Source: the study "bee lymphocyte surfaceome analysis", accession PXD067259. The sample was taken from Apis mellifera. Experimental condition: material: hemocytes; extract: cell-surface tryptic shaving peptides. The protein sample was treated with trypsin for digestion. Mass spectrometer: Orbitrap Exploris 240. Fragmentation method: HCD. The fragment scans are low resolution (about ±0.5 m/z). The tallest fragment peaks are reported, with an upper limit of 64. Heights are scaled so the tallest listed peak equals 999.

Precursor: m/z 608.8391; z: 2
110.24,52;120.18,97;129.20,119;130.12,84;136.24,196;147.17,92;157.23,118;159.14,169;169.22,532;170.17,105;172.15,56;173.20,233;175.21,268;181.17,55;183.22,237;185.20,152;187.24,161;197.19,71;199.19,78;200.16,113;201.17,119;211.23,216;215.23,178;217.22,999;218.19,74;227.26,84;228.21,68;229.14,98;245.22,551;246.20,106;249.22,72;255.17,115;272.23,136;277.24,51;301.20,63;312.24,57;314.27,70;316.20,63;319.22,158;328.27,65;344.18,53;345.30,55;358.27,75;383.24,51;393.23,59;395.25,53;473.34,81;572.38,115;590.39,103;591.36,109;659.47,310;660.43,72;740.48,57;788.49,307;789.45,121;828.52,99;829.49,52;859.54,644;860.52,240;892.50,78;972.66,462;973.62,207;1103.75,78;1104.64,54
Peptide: IMIAESVNIAR, probability 99%
Modifications: none | Error: -0.7 ppm | Intensity explained: 51% | Bond coverage: 9 of 10 | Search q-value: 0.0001 | Residues the ladder does not order: N8-I9
Matched peaks:
y1-18	157.23
y1	175.21
a2	217.22
b2-18	227.26
y2-17	229.14
b2	245.22
y2	246.20
b3	358.27
y4	473.34
y5	572.38
y6	659.47
y6 M+1	660.43
y7	788.49
y7 M+1	789.45
y8	859.54
y8 M+1	860.52
y9	972.66
y9 M+1	973.62
y10	1103.75
y10 M+1	1104.64